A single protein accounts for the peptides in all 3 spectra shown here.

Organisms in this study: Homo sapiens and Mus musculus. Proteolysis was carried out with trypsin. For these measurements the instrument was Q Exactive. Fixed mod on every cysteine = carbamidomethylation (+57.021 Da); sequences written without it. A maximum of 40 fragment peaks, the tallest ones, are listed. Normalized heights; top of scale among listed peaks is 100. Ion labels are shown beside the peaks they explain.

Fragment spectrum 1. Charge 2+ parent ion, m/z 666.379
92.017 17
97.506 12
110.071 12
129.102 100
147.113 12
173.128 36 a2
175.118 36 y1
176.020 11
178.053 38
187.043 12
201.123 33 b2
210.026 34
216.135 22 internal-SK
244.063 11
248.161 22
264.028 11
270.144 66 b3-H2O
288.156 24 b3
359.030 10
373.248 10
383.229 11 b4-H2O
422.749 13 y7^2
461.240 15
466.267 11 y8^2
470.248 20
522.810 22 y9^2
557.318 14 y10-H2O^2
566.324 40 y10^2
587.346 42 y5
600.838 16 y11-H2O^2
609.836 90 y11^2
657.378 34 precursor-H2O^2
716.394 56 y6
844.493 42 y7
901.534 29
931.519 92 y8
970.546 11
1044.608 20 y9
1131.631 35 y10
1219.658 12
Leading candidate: ISSLSKEGLIER (0.99)

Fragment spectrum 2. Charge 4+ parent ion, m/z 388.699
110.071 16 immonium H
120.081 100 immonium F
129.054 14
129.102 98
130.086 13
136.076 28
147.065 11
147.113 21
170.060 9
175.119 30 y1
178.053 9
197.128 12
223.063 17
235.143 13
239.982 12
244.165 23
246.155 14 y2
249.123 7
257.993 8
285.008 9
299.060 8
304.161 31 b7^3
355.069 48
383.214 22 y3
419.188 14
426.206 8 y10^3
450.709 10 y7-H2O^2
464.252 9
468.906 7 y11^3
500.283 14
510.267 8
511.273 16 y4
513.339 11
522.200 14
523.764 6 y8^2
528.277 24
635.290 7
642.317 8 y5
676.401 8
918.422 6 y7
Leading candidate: FKTEKEFMQHAR (0.99)

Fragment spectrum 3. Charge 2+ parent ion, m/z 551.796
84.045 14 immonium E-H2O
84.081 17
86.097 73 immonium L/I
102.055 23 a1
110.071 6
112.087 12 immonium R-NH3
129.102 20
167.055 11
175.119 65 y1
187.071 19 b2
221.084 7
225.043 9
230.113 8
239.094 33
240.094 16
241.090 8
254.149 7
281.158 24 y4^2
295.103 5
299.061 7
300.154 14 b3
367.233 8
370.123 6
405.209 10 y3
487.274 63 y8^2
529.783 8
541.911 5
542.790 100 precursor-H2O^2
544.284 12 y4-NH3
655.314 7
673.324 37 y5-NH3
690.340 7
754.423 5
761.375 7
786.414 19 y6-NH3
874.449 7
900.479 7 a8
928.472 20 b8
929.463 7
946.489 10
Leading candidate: EGLIERTER (0.99)

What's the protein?
Large ribosomal subunit protein mL45 (MRPL45, Q9BRJ2, Homo sapiens).

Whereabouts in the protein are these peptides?
FKTEKEFMQHAR (50-61), ISSLSKEGLIER (97-108), EGLIERTER (103-111).

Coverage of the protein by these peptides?
Coverage 9% (27/306 residues).